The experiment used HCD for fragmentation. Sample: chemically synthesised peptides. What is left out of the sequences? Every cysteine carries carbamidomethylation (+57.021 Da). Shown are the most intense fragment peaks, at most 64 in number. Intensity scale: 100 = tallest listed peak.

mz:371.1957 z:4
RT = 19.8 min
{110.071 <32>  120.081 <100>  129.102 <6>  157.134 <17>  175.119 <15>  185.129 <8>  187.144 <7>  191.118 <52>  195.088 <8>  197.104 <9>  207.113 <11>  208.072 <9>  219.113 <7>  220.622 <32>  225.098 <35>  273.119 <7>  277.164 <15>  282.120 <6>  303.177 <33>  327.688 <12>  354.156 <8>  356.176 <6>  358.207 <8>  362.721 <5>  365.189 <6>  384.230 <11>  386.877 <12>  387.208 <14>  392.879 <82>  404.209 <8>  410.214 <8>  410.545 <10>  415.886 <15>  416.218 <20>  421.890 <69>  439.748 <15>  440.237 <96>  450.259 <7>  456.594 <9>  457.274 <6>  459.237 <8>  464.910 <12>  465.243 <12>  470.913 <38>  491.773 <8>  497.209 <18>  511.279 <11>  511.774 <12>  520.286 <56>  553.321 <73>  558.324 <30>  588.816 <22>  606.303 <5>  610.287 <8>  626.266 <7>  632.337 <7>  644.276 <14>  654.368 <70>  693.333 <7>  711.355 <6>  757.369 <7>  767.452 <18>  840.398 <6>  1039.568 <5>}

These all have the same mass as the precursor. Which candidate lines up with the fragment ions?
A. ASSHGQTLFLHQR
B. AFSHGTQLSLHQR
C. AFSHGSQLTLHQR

C, i.e. AFSHGSQLTLHQR. Matching b and y ions: 7 for A, 15 for B and 19 for C.

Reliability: confident
Annotated peaks: y1+ 175.119; y2+ 303.177; y3+ 440.237; y3++ 220.622; y4+ 553.321; y4++ 277.164; y5+ 654.368; y5++ 327.688; y6+ 767.452; y6++ 384.230; y8++ 491.773; y9+ 1039.568; y9++ 520.286; y10++ 588.816; y10+++ 392.879; y11++ 632.337; y11+++ 421.890; y12+++ 470.913; b2+ 219.113; y7-NH3++ 439.748; y9-H2O++ 511.279; y9-NH3++ 511.774; a2+ 191.118; internal-HG 195.088; internal-SH-CO 197.104; internal-SH 225.098; internal-GSQ 273.119; internal-SHG 282.120; Imm-H 110.071; Imm-F 120.081